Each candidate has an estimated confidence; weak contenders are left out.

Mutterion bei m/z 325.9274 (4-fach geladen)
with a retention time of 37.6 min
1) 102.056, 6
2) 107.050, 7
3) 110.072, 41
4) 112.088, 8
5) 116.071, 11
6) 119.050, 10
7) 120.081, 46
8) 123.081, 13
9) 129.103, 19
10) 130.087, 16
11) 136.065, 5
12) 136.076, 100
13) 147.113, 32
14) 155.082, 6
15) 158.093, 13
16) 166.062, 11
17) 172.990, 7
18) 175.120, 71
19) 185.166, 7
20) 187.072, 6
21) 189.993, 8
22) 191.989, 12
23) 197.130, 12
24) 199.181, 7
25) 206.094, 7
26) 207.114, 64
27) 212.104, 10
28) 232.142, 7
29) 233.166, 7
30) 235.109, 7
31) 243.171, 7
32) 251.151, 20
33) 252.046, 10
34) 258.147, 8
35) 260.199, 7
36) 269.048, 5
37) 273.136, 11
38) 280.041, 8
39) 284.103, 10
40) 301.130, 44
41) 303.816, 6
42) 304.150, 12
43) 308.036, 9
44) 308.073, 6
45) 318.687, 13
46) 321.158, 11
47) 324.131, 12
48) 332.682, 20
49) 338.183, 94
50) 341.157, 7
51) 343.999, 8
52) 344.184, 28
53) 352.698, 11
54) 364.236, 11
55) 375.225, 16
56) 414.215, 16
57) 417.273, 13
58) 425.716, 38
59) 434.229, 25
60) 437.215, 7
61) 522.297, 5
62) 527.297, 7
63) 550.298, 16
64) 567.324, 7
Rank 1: YHIIHADIYR - 0.99
PTMs: none
Elemental formula: C61H89N17O15
Precursor error: +6.2 ppm
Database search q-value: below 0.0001
Protein: Methionine--tRNA ligase, cytoplasmic (MARS1, P56192)
Residues: 336-345
Taxon: Homo sapiens
Precursor neutral mass: 1299.680 Da
Residues whose order the peaks leave open: Y1-H2, A6-D7
Matched peaks: 175.120 -> y1; 338.183 -> y2; 301.130 -> b2; 414.215 -> b3; 527.297 -> b4; 332.682 -> b5^2; 425.716 -> b7^2; 158.093 -> y1-NH3; 321.158 -> y2-NH3; 273.136 -> a2; 434.229 -> p^3; 187.072 -> internal-AD; 251.151 -> internal-HI; 324.131 -> internal-HAD; 364.236 -> internal-HII; 437.215 -> internal-IHAD; 110.072 -> immonium H; 112.088 -> immonium R-NH3; 136.076 -> immonium Y

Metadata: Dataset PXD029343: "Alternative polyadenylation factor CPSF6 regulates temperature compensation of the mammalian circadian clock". organism=Homo sapiens. Cells lysed in 4% SDS, reduced/alkylated, acetone-precipitated, LysC/trypsin digested, SDB-RPS StageTip cleanup; 120-min gradient on 50-cm C18 column, nanoLC 1200 coupled to Q Exactive HF-X, data-dependent top-15, label-free quantification. Recorded for this sample: strain: U-2 OS; material: cells. The digesting enzyme was trypsin. The fragments were produced by HCD.